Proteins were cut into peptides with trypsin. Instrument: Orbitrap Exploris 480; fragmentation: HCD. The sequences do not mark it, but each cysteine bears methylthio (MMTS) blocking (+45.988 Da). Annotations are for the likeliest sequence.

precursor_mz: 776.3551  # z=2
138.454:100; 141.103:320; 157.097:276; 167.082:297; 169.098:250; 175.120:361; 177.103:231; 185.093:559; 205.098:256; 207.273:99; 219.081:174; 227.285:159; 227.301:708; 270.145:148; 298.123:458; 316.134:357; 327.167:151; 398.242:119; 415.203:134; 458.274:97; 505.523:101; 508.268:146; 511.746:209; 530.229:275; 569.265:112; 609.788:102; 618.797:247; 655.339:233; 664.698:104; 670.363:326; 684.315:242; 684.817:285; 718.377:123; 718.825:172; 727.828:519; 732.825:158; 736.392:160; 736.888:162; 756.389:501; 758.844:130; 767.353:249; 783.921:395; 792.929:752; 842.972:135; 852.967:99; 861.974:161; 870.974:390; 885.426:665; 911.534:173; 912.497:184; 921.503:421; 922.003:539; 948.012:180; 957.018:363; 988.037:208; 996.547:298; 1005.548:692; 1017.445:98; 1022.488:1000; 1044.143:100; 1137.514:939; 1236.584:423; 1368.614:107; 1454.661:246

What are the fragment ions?
a2 157.097
b2-H2O 167.082
y1 175.120
b2 185.093
internal SM 219.081
b3-H2O 298.123
b3 316.134
b4 415.203
y3 508.268
y7^2 511.746
b5 530.229
y8^2 569.265
y9-H2O^2 609.788
y9^2 618.797
y4 655.339
y10^2 684.315
y10^2+i 684.817
y11-H2O^2 718.825
y11^2 727.828
y5 756.389
precursor-H2O^2 767.353
y6 885.426
y7 1022.488
y8 1137.514
y9 1236.584
y11 1454.661

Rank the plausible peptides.
PSMVDHETFWFR
Match probability: 0.99
Alternative assignments: n/a